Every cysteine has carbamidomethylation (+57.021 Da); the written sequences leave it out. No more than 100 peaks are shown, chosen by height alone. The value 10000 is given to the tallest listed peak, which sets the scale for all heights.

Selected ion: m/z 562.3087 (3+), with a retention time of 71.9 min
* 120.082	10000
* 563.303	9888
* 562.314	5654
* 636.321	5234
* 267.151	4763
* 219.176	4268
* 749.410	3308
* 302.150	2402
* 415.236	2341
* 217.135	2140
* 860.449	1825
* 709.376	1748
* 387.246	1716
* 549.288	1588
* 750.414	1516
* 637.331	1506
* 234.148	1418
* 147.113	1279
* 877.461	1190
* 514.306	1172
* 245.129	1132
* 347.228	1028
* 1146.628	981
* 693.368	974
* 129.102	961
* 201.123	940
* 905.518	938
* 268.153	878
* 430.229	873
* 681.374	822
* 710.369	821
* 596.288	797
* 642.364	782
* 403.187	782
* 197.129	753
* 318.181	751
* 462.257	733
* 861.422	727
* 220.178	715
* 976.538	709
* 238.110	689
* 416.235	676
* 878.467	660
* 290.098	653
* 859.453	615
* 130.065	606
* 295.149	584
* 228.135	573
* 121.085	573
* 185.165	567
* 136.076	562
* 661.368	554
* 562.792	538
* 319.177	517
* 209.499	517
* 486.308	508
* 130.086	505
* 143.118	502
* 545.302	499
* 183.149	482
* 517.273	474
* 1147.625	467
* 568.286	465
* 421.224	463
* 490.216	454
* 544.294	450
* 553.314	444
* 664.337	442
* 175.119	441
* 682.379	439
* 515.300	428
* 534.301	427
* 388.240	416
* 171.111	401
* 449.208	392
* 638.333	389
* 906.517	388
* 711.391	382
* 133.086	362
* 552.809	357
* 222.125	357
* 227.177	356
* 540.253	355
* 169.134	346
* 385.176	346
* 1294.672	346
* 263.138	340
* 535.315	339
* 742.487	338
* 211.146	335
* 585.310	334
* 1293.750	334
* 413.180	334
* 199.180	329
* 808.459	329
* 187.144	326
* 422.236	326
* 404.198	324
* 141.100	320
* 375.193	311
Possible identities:
  FFPFGLVQLSSDLSK, probability 99%
Chemical formula: C81H121N17O22 | Precursor mass error: +10.1 ppm | Backbone bonds with an ion: 12 of 14 | Measured neutral mass: 1683.904 Da
Matched peaks:
* 120.08 = imm(F)
* 121.09 = imm(F) 13C
* 129.10 = y1-H2O
* 130.09 = y1-NH3
* 147.11 = y1
* 201.12 = int LS
* 217.14 = int FP-CO
* 228.14 = int VQ
* 234.15 = y2
* 245.13 = int FP
* 267.15 = a2
* 268.15 = a2 13C
* 290.10 = int SSD
* 295.15 = b2
* 302.15 = int PFG
* 318.18 = int FGL
* 347.23 = y3
* 415.24 = int PFGL
* 430.23 = y8-H2O^2
* 462.26 = y4
* 514.31 = int PFGLV
* 545.30 = y10^2
* 549.29 = y5
* 596.29 = b5
* 636.32 = y6
* 642.36 = int PFGLVQ
* 681.37 = a6
* 682.38 = a6 13C
* 709.38 = b6
* 749.41 = y7
* 750.41 = y7 13C
* 859.45 = y8-H2O
* 860.45 = y8-NH3
* 877.46 = y8
* 878.47 = y8 13C
* 976.54 = y9
* 1146.63 = y11
* 1147.63 = y11 13C

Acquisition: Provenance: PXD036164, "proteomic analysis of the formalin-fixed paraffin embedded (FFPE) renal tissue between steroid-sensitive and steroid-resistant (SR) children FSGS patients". Source organism: Homo sapiens. The sample: material: kidney biopsy, formalin-fixed paraffin-embedded; clinical group: focal segmental glomerulosclerosis (children). The protease used was trypsin. Fragmentation was carried out by HCD, with Q Exactive HF as the instrument.